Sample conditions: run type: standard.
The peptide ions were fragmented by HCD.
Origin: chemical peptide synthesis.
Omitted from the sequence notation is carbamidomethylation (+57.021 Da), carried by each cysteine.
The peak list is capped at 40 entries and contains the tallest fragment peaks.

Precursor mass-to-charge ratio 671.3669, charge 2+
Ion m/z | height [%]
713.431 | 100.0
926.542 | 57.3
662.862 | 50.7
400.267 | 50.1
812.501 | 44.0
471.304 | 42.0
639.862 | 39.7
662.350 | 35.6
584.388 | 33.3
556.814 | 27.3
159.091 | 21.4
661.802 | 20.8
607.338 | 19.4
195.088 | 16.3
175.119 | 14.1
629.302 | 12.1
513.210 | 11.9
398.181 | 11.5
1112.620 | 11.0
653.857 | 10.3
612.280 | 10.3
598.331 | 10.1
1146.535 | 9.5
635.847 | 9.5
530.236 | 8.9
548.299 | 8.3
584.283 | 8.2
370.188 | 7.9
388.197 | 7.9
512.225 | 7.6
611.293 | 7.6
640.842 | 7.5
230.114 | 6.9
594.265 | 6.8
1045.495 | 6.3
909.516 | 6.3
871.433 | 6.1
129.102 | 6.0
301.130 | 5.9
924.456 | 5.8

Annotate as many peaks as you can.
175.119 -> y1 +R | 400.267 -> y3 +PK | 471.304 -> y4 +A | 584.388 -> y5 +L | 713.431 -> y6 +E | 812.501 -> y7 +V | 926.542 -> y8 +N | 1112.620 -> y9 +W | 556.814 -> y9(2+) | 607.338 -> y10(2+) +T | 635.847 -> y11(2+) +G | 230.114 -> b3 +AGT | 530.236 -> b5 +WN | 629.302 -> b6 +V | 871.433 -> b8 +EL | 909.516 -> y8-17 | 548.299 -> y9-17(2+) | 598.331 -> y10-18(2+) | 398.181 -> b4-18 | 512.225 -> b5-18 | 513.210 -> b5-17 | 611.293 -> b6-18 | 612.280 -> b6-17 | 924.456 -> b9-18 | 301.130 -> int WN | 159.091 -> immonium W

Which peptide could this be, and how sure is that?
- AGTWNVELAPKR (secure)